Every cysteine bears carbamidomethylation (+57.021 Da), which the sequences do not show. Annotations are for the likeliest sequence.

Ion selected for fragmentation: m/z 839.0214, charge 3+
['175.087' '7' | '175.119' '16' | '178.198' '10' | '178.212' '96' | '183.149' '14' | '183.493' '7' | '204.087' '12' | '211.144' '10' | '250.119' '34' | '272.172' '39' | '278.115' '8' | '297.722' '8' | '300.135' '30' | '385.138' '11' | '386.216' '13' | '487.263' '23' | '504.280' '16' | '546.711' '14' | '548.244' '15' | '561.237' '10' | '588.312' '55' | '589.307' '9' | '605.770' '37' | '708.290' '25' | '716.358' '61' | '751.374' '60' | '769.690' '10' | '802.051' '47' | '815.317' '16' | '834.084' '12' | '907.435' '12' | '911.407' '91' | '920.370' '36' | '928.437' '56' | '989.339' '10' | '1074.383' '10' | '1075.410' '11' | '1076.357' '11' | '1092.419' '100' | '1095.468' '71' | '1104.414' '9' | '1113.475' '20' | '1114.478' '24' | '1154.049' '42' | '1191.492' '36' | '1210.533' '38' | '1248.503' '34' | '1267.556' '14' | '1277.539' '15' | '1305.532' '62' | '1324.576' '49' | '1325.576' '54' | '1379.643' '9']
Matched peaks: [(175.119, "y1"), (272.172, "y2"), (386.216, "y3"), (487.263, "y4"), (588.312, "y5"), (751.374, "y6"), (911.407, "y7"), (1113.475, "y8"), (1210.533, "y9"), (605.770, "y9^2"), (1267.556, "y10"), (1324.576, "y11"), (278.115, "b2"), (708.290, "b5"), (920.370, "b7"), (1092.419, "b9"), (546.711, "b9^2"), (1191.492, "b10"), (1248.503, "b11"), (1305.532, "b12"), (1095.468, "y8-H2O"), (548.244, "y8-H2O^2"), (250.119, "a2"), (1277.539, "a12"), (300.135, "int. PW(ox)"), (385.138, "int. PDGD"), (1114.478, "y8 iso1"), (1325.576, "y11 iso1")]
Peptide candidates: {"NYCRNPDGDVGGPW(ox)CYTTNPR": "90%"}
Monoisotopic mass: 2514.0441 Da
Explained intensity: 66%
Bonds covered: 15 of 20
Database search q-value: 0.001
Species: Macaca mulatta
Observed mass: 2514.042 Da

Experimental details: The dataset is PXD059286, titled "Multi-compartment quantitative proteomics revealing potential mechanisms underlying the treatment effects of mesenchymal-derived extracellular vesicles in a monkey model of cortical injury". Species sampled: Macaca mulatta. High Select depletion of abundant plasma proteins, detergent-cocktail extraction, precipitation and on-pellet trypsin digestion (SEPOD); nano-LC on 65 cm CSH C18 column, 180 min gradient, Orbitrap Fusion Lumos DDA, 240k MS1, HCD MS2 in Orbitrap. The sample: material: depleted plasma; health: cortical injury of primary motor cortex; time: 14 days after injury (before second infusion). The digesting enzyme was trypsin. Fragmentation was carried out by HCD, with Orbitrap Fusion Lumos as the instrument.